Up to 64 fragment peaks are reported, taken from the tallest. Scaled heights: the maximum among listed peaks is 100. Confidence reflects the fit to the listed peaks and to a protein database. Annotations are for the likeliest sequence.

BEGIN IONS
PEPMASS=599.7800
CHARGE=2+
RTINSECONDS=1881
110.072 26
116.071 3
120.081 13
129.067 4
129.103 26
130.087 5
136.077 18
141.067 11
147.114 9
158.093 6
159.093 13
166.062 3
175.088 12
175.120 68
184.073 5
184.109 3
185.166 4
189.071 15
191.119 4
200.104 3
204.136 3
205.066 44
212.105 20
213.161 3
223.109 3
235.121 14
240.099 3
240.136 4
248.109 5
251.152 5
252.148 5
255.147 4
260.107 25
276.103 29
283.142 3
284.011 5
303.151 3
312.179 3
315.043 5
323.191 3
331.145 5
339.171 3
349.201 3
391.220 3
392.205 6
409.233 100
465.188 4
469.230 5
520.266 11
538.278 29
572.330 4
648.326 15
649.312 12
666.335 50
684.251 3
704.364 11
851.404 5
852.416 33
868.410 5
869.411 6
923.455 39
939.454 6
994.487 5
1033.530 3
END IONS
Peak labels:
y1 +R: 175.120
y2 +H: 312.179
y3 +P: 409.233
y4 +E: 538.278
y5 +Q: 666.335
y6 +W: 852.416
y7 +A: 923.455
y8 +A: 994.487
b2 +M(+15.99)G: 205.066
b3 +A: 276.103
y1-NH3: 158.093
y3-H2O: 391.220
y3-NH3: 392.205
y4-H2O: 520.266
y5-H2O: 648.326
y5-NH3: 649.312
b2-CH4SO: 141.067
b3-CH4SO: 212.105
b4-CH4SO: 283.142
a3: 248.109
int(GA): 129.067
int(GAA): 200.104
int(PH): 235.121
immonium H: 110.072
immonium W: 159.093
Best match: M(+15.99)GAAWQEPHR (confidence 99%)
Elemental formula: C51H75N17O15S; Precursor error: +8.8 ppm; Intensity explained: 69%; Bond coverage: 8 of 9; From protein: Zinc finger protein 324B (ZNF324B, Q6AW86); Protein positions: 224-233; Species: Homo sapiens; Observed mass: 1197.545 Da

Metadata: The biological source of the sample is Homo sapiens. Digest: trypsin. The method of fragmentation was HCD.